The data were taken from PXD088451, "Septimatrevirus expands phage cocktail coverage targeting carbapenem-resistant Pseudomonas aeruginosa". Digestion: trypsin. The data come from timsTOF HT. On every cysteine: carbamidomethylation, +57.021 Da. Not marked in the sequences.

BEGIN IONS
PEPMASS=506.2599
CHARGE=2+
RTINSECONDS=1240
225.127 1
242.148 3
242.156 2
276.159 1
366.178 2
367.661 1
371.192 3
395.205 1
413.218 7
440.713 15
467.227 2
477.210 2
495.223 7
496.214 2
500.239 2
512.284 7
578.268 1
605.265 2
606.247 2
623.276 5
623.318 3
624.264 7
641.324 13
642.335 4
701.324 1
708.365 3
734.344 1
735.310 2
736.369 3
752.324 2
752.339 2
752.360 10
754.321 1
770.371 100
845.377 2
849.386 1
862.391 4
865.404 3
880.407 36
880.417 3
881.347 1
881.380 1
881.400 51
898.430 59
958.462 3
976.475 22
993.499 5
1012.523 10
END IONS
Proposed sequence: IQEEVHEK
Match probability: 99%
Alternatives: nothing close
Molecular formula: C43H70N12O16; Calculated mass: 1010.5033 Da; Explained intensity: 71%; Bonds covered: 7 of 7; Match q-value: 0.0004; Order taken from the database: none
Fragment matches:
* 225.127 = b2-NH3
* 242.148 = b2
* 276.159 = y2
* 366.178 = EVH internal
* 371.192 = b3
* 395.205 = y3-H2O
* 413.218 = y3
* 440.713 = y7-H2O++
* 495.223 = EEVH internal
* 500.239 = b4
* 512.284 = y4
* 623.318 = y5-H2O
* 641.324 = y5
* 708.365 = a6
* 736.369 = b6
* 752.360 = y6-H2O
* 770.371 = y6
* 865.404 = b7
* 880.417 = y7-H2O
* 881.400 = y7-NH3
* 898.430 = y7